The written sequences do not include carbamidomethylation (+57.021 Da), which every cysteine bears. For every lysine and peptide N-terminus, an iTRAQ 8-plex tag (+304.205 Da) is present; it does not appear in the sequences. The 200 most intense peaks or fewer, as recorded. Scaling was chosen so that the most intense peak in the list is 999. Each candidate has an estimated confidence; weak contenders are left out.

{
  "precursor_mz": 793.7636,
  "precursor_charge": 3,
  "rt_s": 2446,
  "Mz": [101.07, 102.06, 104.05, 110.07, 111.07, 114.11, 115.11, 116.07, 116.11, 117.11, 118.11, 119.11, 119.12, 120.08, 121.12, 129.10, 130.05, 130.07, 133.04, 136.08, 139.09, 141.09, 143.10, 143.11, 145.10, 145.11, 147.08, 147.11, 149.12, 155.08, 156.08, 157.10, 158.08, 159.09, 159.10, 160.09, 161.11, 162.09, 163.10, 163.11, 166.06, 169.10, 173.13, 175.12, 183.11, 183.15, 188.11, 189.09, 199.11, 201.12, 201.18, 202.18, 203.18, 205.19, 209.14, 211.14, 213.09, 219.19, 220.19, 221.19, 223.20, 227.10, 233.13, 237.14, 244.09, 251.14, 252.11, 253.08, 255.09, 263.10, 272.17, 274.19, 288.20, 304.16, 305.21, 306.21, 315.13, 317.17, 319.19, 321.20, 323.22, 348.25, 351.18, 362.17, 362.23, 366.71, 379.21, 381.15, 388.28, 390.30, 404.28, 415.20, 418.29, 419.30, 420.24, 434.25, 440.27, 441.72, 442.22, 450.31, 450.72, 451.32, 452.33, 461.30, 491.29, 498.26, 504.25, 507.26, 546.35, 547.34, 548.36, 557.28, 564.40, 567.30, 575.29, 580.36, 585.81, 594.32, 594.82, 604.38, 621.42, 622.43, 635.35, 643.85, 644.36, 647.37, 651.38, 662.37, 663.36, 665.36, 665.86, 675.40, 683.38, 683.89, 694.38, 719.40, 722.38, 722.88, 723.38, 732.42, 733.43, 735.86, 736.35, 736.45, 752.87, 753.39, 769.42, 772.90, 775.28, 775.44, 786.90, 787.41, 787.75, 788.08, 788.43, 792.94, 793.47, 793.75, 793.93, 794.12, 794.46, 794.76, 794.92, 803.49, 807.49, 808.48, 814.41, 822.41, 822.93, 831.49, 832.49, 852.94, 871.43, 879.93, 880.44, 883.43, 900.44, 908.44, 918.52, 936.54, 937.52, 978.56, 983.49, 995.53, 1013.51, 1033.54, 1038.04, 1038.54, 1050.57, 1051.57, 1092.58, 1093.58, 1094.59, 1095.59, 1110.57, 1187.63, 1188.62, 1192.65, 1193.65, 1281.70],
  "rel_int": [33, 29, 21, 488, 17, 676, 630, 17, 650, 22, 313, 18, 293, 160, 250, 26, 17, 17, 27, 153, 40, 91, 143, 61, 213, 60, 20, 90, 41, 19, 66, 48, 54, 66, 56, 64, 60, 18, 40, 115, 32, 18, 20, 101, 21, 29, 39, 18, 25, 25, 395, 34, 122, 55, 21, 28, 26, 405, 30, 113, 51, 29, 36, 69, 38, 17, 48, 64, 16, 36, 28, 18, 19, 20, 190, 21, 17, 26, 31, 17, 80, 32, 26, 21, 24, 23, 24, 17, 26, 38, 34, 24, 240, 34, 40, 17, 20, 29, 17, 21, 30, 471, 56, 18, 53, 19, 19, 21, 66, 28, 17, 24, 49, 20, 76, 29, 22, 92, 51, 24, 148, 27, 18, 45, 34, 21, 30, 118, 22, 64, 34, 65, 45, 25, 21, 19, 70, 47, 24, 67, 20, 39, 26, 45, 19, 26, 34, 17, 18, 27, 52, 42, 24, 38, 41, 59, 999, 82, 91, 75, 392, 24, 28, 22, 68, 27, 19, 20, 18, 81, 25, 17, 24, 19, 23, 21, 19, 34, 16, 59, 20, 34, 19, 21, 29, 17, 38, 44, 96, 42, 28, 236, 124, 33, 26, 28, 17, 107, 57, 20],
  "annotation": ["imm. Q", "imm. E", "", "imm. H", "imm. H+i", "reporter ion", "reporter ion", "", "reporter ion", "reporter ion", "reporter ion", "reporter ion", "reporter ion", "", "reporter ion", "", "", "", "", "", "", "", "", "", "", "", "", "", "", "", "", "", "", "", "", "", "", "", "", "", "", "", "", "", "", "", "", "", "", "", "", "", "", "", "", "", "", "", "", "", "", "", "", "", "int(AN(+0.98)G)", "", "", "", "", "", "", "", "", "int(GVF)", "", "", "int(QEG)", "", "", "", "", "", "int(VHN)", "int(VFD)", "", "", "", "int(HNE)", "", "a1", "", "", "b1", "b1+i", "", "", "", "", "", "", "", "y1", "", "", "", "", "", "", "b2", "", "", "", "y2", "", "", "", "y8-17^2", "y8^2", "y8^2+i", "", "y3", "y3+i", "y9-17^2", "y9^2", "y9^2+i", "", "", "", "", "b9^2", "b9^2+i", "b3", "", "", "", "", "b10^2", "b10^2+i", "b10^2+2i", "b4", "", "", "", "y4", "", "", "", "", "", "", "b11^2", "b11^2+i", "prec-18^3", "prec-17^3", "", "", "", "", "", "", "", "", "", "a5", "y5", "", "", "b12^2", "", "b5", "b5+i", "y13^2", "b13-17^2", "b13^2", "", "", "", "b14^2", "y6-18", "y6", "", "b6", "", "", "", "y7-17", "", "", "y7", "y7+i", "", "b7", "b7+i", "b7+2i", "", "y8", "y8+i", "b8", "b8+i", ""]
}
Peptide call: IQEGVFDVHNEAN(+0.98)GIK
Confidence in the match: 0.99
PTMs: deamidation on N13 | Monoisotopic mass: 2378.2691 Da | Bond coverage: 15 of 15 | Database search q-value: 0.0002 | Organism: Penaeus vannamei | Measured neutral mass: 2378.269 Da

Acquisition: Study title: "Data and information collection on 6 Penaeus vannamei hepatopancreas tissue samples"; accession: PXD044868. Species of origin: Penaeus vannamei. Conditions of this sample: material: hepatopancreas; treatment: white spot syndrome virus infection; time: 12 h post infection. The enzyme used for digestion was trypsin. Tandem mass spectra were obtained on Q Exactive HF.